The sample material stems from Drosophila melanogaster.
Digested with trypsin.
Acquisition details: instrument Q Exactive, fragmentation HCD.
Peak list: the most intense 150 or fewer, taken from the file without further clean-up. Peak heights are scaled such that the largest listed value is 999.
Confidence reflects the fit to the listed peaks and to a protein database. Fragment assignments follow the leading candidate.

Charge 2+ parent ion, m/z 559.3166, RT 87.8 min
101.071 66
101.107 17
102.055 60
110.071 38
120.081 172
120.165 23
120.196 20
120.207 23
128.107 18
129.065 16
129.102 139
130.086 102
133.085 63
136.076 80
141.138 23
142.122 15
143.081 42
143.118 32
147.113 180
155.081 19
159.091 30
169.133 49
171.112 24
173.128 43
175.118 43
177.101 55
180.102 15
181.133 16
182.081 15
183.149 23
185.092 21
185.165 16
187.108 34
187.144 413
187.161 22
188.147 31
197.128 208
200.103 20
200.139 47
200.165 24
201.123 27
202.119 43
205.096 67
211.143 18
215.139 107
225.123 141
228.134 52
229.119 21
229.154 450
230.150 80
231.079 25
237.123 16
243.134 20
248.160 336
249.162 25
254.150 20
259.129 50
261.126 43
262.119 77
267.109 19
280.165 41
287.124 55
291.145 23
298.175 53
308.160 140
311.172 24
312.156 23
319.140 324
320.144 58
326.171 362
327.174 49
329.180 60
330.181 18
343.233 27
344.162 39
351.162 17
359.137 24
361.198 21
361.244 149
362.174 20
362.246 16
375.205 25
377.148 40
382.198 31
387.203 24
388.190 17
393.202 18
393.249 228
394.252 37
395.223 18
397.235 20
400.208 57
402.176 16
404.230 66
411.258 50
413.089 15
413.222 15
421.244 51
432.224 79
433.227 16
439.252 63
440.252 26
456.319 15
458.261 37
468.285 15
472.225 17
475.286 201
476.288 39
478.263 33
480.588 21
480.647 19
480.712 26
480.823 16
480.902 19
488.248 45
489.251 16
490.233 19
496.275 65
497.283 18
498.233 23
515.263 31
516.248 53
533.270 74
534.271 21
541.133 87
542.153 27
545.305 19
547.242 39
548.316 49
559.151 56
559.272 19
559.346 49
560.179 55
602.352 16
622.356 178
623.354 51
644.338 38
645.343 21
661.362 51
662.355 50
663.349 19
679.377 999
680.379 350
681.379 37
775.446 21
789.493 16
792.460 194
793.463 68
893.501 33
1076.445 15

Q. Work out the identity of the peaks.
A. 147.113 = y1 +K; 248.160 = y2 +T; 361.244 = y3 +L; 475.286 = y4 +N; 622.356 = y5 +F; 679.377 = y6 +G; 792.460 = y7 +L; 893.501 = y8 +T; 225.123 = b2 +[-17.0265]-QL; 326.171 = b3 +T; 439.252 = b4 +L; 496.275 = b5 +G; 129.102 = y1-H2O; 130.086 = y1-NH3; 230.150 = y2-H2O; 343.233 = y3-H2O; 458.261 = y4-NH3; 661.362 = y6-H2O; 662.355 = y6-NH3; 308.160 = b3-H2O; 421.244 = b4-H2O; 478.263 = b5-H2O; 197.128 = a2; 298.175 = a3; 411.258 = a4; 143.118 = int. LG-CO; 171.112 = int. LG; 177.101 = int. GF-CO; 187.144 = int. LT-CO; 200.139 = int. NL-CO; 205.096 = int. GF; 215.139 = int. LT; 228.134 = int. NL; 262.119 = int. FN; 311.172 = int. NLT-H2O; 319.140 = int. GFN; 329.180 = int. NLT; 375.205 = int. FNL; 432.224 = int. LGFN; 101.071 = immonium Q; 101.107 = immonium K; 120.081 = immonium F; 188.147 = int. LT-CO isotope; 249.162 = y2 isotope; 320.144 = int. GFN isotope; 327.174 = b3 isotope; 330.181 = int. NLT isotope; 362.246 = y3 isotope; 433.227 = int. LGFN isotope; 440.252 = b4 isotope; 476.288 = y4 isotope; 497.283 = b5 isotope; 623.354 = y5 isotope; 680.379 = y6 isotope; 681.379 = y6 2nd isotope; 793.463 = y7 isotope

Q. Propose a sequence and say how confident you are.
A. [-17.0265]-QLTLGFNLTK (confidence 99%)

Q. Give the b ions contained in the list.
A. b2, b3, b4 and b5.

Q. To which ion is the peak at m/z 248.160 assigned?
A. What appears at m/z 248.160 is y2, namely the last 2 residues (TK), charge 1+.